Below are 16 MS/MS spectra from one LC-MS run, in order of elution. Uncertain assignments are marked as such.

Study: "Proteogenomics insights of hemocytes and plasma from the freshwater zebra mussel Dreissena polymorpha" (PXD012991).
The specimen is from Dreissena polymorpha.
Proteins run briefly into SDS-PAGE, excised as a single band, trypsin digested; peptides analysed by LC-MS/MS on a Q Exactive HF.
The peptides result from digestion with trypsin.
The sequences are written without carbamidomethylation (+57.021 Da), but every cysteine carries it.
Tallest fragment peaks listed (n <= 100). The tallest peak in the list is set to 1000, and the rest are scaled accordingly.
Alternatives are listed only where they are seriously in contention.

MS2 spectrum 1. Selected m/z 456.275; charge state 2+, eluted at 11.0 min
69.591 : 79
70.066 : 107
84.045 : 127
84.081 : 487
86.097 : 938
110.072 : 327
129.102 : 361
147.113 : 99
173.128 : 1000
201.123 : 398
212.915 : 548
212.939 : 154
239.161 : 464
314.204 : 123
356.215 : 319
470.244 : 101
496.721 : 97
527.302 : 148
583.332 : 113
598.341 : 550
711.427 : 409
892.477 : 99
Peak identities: imm. K-NH3 (84.081), imm. L/I (86.097), imm. H (110.072), y1-H2O (129.102), y1 (147.113), a2 (173.128), b2 (201.123), b3 (314.204), y6++ (356.215), y4 (527.302), y5 (598.341), y6 (711.427)
Leading candidate: SLLASHRK
Confidence in the match: 80%

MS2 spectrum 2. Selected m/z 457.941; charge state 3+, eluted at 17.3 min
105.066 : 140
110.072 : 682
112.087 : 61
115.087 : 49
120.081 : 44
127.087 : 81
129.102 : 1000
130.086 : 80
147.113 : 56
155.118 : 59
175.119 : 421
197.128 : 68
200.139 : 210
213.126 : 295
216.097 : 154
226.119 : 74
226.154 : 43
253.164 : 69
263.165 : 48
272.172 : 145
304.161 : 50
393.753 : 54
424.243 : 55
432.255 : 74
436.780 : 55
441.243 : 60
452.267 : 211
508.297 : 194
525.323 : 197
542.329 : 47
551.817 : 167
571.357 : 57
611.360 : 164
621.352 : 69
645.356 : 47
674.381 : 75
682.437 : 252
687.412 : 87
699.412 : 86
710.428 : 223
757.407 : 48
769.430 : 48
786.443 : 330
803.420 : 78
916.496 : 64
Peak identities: imm. H (110.072), imm. R-NH3 (112.087), b2-NH3++ (127.087), y1 (175.119), b2-NH3 (253.164), y4++ (263.165), y2 (272.172), b8++ (424.243), parent-NH3+++ (452.267), y4-NH3 (508.297), y4 (525.323), y10++ (551.817), b6 (611.360), y11-NH3++ (621.352), y5-NH3 (645.356), a7 (682.437), b7 (710.428)
Leading candidate: IRGINGVHPRPR
Confidence in the match: 95%

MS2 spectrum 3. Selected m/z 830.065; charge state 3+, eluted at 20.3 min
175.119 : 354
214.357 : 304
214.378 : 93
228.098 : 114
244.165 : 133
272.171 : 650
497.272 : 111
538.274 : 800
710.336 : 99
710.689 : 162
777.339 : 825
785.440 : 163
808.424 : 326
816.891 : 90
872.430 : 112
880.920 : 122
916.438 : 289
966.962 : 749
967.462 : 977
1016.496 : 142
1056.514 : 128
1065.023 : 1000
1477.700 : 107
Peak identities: y1 (175.119), b3-H2O (228.098), y2 (272.171), PVTAQ internal (497.272), y4 (538.274), y14++ (816.891), y15++ (880.920), y16++ (916.438), y17++ (966.962), y8 (967.462), y18++ (1016.496), y19-NH3++ (1056.514), y19++ (1065.023)
Leading candidate: ASSNPVTAQRPPGEEEKGDHEPR
Confidence in the match: 99%

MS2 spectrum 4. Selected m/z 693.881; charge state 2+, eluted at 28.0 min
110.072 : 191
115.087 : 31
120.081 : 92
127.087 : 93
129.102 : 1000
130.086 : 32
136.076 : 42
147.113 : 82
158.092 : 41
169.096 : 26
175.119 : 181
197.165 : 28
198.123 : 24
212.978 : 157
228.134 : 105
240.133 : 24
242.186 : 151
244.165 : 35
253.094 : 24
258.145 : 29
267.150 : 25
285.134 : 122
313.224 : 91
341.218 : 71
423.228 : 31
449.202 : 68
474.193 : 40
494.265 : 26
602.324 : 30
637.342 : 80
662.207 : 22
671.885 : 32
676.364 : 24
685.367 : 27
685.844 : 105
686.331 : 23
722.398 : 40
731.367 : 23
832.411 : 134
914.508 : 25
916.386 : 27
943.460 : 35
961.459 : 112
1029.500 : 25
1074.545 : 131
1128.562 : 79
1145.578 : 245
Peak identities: y1-H2O (129.102), y1-NH3 (130.086), y1 (147.113), b2 (242.186), b3 (313.224), y5 (602.324), y11++ (637.342), parent-NH3++ (685.367), y6 (731.367), y7 (832.411), y8-H2O (943.460), y8 (961.459), y9 (1074.545), y10-NH3 (1128.562), y10 (1145.578)
Leading candidate: LKALETENNNLK
Confidence in the match: 99%

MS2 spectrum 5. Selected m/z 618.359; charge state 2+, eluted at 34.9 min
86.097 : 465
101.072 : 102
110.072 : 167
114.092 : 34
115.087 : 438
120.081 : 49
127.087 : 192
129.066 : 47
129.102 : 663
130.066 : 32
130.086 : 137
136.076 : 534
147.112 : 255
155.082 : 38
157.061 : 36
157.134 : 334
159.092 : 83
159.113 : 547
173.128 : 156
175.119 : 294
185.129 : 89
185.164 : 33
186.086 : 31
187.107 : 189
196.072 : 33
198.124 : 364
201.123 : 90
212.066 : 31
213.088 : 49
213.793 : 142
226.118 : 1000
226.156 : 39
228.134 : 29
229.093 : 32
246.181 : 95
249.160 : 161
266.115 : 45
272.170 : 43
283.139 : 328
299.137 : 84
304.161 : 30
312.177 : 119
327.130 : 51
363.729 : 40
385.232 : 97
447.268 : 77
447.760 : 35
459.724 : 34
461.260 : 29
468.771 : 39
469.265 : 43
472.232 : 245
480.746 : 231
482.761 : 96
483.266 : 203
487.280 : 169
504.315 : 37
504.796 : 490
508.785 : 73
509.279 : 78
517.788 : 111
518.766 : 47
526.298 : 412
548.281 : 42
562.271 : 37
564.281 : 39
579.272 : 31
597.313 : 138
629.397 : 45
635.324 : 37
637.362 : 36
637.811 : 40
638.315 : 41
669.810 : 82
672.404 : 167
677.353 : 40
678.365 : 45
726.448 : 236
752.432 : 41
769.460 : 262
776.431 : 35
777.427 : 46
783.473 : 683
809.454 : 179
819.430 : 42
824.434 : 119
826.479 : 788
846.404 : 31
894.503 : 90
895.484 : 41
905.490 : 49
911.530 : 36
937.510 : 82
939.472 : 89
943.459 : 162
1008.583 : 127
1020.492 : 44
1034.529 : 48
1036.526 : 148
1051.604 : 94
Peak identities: no assignments
Leading candidate: no confident match

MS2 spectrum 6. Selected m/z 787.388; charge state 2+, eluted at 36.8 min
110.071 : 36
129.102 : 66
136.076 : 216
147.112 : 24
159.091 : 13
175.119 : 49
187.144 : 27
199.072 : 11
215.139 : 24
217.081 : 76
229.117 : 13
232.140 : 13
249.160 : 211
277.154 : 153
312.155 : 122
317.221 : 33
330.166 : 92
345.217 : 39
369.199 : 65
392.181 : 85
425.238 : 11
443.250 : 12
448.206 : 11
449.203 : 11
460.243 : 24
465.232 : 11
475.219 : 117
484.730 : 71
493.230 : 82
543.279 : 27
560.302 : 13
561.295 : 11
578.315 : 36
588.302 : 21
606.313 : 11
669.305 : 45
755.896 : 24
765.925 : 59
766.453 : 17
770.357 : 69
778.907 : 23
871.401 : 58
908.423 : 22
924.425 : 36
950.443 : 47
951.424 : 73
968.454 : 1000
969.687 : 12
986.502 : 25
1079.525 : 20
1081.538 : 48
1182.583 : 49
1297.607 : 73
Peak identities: imm. H (110.071), imm. Y (136.076), y1 (175.119), TL-CO internal (187.144), DT-H2O internal (199.072), TL internal (215.139), DT internal (217.081), LD internal (229.117), y2 (232.140), a2 (249.160), b2 (277.154), LDT-H2O internal (312.155), LDT internal (330.166), y3 (369.199), b3 (392.181), LDTL internal (443.250), a4 (465.232), b4-H2O (475.219), y9++ (484.730), b4 (493.230), a5 (578.315), b5-H2O (588.302), b5 (606.313), y6 (669.305), y7 (770.357), y8 (871.401), y9-H2O (950.443), y9-NH3 (951.424), y9 (968.454), y10 (1081.538), y11 (1182.583), y12 (1297.607)
Leading candidate: YLDTLPTTGNEHGR
Confidence in the match: 90%

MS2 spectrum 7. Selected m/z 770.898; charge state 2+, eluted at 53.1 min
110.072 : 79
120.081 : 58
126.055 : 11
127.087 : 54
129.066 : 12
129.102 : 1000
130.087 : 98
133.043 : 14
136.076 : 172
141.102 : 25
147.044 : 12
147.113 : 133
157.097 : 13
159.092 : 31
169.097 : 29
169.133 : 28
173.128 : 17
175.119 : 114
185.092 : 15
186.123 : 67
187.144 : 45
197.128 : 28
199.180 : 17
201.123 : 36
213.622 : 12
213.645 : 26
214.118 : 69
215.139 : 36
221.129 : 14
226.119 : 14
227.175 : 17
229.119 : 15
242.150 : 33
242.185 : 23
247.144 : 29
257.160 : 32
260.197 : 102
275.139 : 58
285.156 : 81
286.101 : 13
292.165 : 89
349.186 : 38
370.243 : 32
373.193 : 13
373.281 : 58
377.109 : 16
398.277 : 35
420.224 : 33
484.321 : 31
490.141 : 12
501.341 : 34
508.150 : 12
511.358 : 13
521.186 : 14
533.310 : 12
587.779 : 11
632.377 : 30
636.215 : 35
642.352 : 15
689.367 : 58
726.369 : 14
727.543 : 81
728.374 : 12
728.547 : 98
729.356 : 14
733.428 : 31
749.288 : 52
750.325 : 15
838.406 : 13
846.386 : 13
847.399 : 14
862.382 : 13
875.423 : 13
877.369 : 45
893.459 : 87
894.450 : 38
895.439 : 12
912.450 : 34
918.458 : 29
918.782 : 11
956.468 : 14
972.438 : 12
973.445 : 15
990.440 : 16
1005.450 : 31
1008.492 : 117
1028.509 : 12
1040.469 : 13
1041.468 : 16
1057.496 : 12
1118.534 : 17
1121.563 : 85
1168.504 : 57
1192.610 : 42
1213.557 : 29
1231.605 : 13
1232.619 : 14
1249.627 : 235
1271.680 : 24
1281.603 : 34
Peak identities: y1-H2O (129.102), y1-NH3 (130.087), imm. C(cam) (133.043), imm. Y (136.076), y1 (147.113), GAI internal (242.150), y2-H2O (242.185), KGA internal (257.160), y2 (260.197), b2-NH3 (275.139), b2 (292.165), b3 (349.186), KGAI internal (370.243), MQI internal (373.193), y3 (373.281), DCT internal (377.109), b4 (420.224), y4-NH3 (484.321), y4 (501.341), DCTM internal (508.150), CTMQ internal (521.186), b5 (533.310), y5 (632.377), y12++ (689.367), y6 (733.428), y7 (893.459), y8 (1008.492), b9 (1040.469), b9 isotope (1041.468), y9 (1121.563), b10 (1168.504), y10 (1192.610), y11-H2O (1231.605), y11-NH3 (1232.619), y11 (1249.627), b11 (1281.603)
Leading candidate: YKGAIDCTMQILK
Confidence in the match: 99%

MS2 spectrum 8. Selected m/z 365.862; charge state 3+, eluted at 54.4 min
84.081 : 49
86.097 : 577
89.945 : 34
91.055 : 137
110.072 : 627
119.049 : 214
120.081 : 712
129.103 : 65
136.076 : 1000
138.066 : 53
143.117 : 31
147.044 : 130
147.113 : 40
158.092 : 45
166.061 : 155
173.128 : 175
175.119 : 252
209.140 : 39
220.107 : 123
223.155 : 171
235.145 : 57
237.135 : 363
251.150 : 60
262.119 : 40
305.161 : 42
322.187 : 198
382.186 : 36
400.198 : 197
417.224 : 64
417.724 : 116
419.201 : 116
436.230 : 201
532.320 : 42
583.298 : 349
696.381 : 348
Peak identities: imm. L/I (86.097), imm. H (110.072), imm. F (120.081), imm. Y (136.076), y1-NH3 (158.092), y1 (175.119), VH-CO internal (209.140), HI-CO internal (223.155), a2 (235.145), VH internal (237.135), HI internal (251.150), FN internal (262.119), y2-NH3 (305.161), y2 (322.187), b3-H2O (382.186), b3 (400.198), y6++ (417.224), y3-NH3 (419.201), y3 (436.230), y4 (583.298), y5 (696.381)
Leading candidate: YVHIFNFR
Confidence in the match: 99%

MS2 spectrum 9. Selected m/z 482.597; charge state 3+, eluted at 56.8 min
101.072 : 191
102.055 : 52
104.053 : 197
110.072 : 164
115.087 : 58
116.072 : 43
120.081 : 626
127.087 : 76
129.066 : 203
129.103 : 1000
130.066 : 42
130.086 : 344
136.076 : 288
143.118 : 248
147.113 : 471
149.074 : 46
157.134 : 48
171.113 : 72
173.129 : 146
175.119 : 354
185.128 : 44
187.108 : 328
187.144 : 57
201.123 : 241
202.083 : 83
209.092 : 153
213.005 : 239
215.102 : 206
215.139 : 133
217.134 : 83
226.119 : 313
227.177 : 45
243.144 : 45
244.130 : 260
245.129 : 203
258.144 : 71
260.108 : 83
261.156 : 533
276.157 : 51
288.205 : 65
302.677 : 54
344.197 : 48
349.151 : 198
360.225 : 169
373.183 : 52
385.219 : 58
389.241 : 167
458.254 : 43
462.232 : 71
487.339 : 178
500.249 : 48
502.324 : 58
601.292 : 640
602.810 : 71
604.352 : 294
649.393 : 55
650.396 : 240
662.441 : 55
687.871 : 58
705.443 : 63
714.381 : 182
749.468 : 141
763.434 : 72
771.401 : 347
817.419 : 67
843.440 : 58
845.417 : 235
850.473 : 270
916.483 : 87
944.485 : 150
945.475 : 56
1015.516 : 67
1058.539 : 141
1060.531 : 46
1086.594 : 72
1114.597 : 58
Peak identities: a2 (101.072), imm. F (120.081), b2 (129.066), y1-H2O (129.103), y1-NH3 (130.086), y1 (147.113), y2-H2O (243.144), y2-NH3 (244.130), y2 (261.156), y5++ (302.677), PFV internal (344.197), y3 (360.225), TDR internal (373.183), DRI internal (385.219), DRID internal (500.249), y5 (604.352), y12++ (687.871)
Leading candidate: AGITDRIDPFVNK
Confidence in the match: 98%
Further peaks fit a co-eluting peptide: ISNFLLEK/2 at m/z 482.28, with b2 (201.123), y2 (276.157), y3 (389.241), b4 (462.232), y4 (502.324), y5 (649.393), y6 (763.434), y7 (850.473)

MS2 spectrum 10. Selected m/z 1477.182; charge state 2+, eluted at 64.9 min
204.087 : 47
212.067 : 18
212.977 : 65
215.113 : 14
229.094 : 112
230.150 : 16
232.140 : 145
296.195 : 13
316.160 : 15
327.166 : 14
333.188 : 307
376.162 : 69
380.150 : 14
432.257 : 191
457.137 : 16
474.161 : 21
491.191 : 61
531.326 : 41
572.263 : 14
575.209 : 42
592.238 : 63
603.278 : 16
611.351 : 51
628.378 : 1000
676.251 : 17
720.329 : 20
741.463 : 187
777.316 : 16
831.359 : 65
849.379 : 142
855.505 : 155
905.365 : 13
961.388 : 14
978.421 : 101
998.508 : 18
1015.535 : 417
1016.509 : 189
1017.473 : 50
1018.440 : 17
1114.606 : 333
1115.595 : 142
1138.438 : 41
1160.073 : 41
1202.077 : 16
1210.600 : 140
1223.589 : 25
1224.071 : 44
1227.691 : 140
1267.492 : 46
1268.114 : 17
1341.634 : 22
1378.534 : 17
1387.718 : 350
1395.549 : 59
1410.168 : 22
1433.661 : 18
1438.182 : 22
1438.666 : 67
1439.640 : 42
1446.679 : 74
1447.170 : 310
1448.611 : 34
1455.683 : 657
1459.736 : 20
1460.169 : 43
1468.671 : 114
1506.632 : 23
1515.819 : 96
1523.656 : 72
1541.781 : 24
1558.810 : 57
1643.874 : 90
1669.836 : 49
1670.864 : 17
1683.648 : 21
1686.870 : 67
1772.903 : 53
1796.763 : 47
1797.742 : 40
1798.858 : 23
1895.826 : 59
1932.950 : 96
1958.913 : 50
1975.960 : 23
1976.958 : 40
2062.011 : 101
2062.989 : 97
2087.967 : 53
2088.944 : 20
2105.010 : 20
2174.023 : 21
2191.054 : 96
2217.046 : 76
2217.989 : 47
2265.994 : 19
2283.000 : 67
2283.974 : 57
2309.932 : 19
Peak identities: no assignments
Leading candidate: no peptide assigned

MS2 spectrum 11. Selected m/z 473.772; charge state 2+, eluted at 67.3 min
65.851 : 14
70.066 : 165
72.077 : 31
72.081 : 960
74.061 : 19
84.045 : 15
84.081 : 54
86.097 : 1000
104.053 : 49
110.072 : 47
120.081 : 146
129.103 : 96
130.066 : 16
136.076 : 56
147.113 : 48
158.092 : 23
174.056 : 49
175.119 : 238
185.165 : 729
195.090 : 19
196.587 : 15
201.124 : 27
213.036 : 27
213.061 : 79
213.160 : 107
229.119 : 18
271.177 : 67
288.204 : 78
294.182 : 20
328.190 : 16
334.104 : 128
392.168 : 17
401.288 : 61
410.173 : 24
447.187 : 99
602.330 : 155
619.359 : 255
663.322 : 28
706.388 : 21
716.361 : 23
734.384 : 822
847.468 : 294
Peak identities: imm. V (72.081), imm. E-H2O (84.045), imm. L/I (86.097), imm. M (104.053), y1-NH3 (158.092), y1 (175.119), a2 (185.165), b2 (213.160), y2-NH3 (271.177), y2 (288.204), IEM[Oxidation]G internal (447.187), b5 (602.330), y6 (734.384), y7 (847.468)
Leading candidate: VIIEM[Oxidation]GLR
Confidence in the match: 40%

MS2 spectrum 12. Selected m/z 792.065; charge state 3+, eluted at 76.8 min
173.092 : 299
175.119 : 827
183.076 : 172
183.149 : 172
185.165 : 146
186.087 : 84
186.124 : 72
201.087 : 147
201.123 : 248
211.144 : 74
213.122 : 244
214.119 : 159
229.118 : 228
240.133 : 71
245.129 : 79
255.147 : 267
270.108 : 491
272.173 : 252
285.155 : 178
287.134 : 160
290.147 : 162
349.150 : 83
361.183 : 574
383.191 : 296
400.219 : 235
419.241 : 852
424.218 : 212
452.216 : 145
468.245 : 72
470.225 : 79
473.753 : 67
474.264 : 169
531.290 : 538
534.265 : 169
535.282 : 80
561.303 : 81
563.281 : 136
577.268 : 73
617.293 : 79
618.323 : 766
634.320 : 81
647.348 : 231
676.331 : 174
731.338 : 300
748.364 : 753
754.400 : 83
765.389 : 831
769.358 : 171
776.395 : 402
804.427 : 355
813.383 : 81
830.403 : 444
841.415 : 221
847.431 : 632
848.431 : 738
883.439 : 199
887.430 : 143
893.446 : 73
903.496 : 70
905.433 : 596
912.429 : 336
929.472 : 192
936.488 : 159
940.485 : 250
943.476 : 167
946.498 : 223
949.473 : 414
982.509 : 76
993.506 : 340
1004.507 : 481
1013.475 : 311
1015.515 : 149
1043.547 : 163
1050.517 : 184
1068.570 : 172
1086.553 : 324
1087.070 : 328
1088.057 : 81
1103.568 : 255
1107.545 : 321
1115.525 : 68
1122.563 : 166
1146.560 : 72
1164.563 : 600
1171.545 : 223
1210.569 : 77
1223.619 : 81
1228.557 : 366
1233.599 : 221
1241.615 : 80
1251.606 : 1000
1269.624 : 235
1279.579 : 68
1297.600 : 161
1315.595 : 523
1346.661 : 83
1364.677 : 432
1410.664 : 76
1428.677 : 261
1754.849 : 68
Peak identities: no assignments
Leading candidate: unidentified

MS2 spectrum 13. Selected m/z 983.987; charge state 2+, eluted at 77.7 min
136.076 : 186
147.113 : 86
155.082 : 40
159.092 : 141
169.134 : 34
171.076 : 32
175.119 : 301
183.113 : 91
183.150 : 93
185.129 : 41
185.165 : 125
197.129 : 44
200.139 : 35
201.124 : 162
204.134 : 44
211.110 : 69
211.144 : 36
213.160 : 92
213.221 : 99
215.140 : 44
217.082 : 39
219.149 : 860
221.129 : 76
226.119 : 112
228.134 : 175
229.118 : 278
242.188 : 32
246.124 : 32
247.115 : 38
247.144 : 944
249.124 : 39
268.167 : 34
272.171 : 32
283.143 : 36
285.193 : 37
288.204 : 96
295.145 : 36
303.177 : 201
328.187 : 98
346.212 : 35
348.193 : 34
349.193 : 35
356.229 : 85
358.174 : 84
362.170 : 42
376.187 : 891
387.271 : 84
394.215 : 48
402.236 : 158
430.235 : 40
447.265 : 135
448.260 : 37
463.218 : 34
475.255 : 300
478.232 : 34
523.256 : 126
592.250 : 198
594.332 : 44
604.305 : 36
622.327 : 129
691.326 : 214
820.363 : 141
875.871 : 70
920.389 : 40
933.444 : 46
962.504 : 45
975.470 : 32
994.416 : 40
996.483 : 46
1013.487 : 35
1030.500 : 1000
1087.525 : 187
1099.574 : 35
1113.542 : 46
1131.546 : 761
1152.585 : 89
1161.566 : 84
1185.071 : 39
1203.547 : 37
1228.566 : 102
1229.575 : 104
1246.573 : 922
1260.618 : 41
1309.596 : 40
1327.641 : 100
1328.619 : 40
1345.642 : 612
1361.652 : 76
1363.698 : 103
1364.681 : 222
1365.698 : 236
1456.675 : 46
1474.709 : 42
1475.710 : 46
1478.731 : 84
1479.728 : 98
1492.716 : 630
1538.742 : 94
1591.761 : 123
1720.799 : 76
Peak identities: y1 (175.119), PI-CO internal (183.150), VE-CO internal (201.124), VE-H2O internal (211.110), PI internal (211.144), DT internal (217.082), a2 (219.149), VE internal (229.118), b2 (247.144), y2 (303.177), VEV internal (328.187), VFV internal (346.212), a3 (348.193), b3-H2O (358.174), FVD internal (362.170), b3 (376.187), FVDT internal (463.218), b4 (475.255), y4 (592.250), a5 (594.332), b5 (622.327), y5 (691.326), y6 (820.363), y7 (933.444), parent-NH3++ (975.470), y8 (1030.500), y9-H2O (1113.542), y9 (1131.546), y10-H2O (1228.566), y10-H2O isotope (1229.575), y10 (1246.573), y11-H2O (1327.641), y11-NH3 (1328.619), y11 (1345.642), y12-H2O (1474.709), y12-H2O isotope (1475.710), y12 (1492.716)
Leading candidate: FVEVFVDTPIEVCEQR
Confidence in the match: 99%

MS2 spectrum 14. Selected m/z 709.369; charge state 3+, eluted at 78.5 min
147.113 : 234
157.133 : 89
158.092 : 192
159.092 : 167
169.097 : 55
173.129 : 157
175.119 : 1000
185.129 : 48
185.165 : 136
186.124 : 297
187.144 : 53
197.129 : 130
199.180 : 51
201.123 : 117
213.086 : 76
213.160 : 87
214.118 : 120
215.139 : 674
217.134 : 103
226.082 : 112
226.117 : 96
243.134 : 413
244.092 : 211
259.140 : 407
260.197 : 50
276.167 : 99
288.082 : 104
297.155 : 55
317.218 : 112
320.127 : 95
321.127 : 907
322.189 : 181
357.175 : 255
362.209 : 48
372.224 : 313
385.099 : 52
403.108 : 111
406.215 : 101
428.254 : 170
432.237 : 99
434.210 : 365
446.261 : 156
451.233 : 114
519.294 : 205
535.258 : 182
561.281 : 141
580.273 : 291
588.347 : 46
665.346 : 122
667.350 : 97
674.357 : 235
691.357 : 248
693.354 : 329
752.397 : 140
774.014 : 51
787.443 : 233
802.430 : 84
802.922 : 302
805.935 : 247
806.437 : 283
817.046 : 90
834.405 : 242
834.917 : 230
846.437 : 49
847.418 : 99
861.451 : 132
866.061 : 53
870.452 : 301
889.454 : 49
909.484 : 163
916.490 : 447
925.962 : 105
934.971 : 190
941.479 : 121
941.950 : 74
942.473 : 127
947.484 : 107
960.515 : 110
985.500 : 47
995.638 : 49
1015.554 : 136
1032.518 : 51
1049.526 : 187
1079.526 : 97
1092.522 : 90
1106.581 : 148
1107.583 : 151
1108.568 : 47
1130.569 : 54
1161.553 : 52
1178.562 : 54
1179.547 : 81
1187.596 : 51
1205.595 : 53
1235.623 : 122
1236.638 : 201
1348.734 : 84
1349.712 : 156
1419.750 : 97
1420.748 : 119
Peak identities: no assignments
Leading candidate: none found

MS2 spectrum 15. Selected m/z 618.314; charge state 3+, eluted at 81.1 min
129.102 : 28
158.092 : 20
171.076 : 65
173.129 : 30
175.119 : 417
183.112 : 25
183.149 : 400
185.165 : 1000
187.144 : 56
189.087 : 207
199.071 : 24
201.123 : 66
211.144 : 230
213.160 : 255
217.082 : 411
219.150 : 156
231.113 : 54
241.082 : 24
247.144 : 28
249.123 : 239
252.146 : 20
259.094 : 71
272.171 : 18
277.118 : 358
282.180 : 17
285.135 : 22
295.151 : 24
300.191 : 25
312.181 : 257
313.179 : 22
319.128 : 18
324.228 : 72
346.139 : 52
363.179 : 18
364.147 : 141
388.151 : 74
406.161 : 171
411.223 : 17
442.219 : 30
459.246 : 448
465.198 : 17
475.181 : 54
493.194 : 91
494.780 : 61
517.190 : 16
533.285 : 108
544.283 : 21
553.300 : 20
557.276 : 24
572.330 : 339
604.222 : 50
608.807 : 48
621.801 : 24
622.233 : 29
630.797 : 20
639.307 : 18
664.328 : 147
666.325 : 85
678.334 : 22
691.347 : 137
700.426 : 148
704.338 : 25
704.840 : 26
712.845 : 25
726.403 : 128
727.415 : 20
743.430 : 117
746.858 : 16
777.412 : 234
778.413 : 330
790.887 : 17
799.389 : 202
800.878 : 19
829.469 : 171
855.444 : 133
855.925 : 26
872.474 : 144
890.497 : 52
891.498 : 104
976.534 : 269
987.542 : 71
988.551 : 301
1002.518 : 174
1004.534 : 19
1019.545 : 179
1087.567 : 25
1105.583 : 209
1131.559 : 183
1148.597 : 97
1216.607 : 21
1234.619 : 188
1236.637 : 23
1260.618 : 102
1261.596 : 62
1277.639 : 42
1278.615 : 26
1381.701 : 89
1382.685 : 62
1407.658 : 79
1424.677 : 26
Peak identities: no assignments
Leading candidate: unknown
Seems to contain ions of: FVPIIMGLGMR/2 at m/z 617.35, with y1 (175.119), b2 (247.144), y3 (363.179), y5 (533.285), y6 (664.328), y7 (777.412), y8 (890.497), y9 (987.542)

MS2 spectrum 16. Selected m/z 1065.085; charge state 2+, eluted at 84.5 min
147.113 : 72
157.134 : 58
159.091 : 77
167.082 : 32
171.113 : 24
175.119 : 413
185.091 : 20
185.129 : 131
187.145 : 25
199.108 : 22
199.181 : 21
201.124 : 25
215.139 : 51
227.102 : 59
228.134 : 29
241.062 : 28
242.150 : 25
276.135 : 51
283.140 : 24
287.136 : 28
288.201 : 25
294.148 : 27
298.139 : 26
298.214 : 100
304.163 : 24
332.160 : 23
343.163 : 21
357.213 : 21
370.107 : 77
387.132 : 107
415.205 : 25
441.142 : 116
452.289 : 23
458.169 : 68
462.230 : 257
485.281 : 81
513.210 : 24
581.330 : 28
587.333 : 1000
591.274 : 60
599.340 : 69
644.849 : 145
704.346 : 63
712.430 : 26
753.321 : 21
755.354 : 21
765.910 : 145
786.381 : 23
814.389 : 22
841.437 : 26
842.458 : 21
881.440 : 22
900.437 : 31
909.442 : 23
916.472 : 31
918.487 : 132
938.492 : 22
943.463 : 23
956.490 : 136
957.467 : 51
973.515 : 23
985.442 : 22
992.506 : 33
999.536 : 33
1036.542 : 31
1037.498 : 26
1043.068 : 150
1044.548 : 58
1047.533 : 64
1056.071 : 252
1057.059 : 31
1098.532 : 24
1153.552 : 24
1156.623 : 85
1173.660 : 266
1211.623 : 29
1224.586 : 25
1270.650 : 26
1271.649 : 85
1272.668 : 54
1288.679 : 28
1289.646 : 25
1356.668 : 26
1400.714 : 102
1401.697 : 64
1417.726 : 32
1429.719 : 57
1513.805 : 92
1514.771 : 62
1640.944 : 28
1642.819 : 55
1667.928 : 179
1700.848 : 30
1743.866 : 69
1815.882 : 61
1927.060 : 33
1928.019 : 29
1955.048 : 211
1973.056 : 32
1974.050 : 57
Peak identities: a2 (157.134), y1 (175.119), b2 (185.129), TL-CO internal (187.145), TL internal (215.139), y2-NH3 (287.136), b3 (298.214), y2 (304.163), ALAT internal (357.213), b5-H2O (452.289), y4 (462.230), b6-H2O (581.330), y10++ (587.333), y5 (591.274), b6 (599.340), y11++ (644.849), y6 (704.346), b7 (712.430), y13++ (765.910), y16++ (916.472), y8 (918.487), b9-H2O (938.492), b9 (956.490), y18-H2O++ (999.536), parent-H2O++ (1056.071), y10-NH3 (1156.623), y10 (1173.660), y11-NH3 (1271.649), y11 (1288.679), y12-NH3 (1400.714), y12 (1417.726), y13-NH3 (1513.805), y14-NH3 (1642.819), b15 (1667.928), y15-NH3 (1743.866), y17-NH3 (1928.019), b18 (1955.048)
Leading candidate: IALATELEDVRTLLESAER
Confidence in the match: 90%